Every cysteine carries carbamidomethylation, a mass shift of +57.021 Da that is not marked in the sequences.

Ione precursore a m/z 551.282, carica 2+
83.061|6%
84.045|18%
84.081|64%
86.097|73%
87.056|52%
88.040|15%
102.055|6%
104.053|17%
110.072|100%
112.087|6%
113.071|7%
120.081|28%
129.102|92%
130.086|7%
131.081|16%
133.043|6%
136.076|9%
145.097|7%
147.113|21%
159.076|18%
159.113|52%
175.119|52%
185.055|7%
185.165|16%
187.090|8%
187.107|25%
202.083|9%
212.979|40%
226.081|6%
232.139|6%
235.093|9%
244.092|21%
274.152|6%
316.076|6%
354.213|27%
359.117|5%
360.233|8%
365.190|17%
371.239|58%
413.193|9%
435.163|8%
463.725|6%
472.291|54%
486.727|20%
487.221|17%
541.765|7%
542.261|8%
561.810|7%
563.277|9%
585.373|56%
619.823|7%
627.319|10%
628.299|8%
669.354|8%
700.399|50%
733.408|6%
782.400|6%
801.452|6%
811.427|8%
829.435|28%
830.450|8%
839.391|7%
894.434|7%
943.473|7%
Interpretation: ASNEDLTPVR
Confidence in the match: 99%
Molecular formula: C45H76N14O18
Share of listed intensity explained: 42%
Bonds covered: 7 of 9
Protein: Homogentisate 1,2-dioxygenase (DPMN_052066, A0A9D4CKA8)
Protein's organism: Dreissena polymorpha
Neutral mass: 1100.549 Da
Order not shown by the fragments: A1-S2, P8-V9
Assignments:
* 175.119 = y1
* 371.239 = y3
* 472.291 = y4
* 585.373 = y5
* 700.399 = y6
* 829.435 = y7
* 943.473 = y8
* 159.076 = b2
* 354.213 = y3-NH3
* 811.427 = y7-H2O
* 463.725 = y8-NH3++
* 131.081 = a2
* 359.117 = internal-NED
* 84.045 = Imm-E-H2O
* 86.097 = Imm-L/I
* 87.056 = Imm-N
* 88.040 = Imm-D
* 102.055 = Imm-E
* 112.087 = Imm-R-NH3

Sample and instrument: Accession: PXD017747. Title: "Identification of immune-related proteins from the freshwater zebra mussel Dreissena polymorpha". Sample species: Dreissena polymorpha. The proteins underwent trypsin digestion. Spectrometer: Q Exactive HF.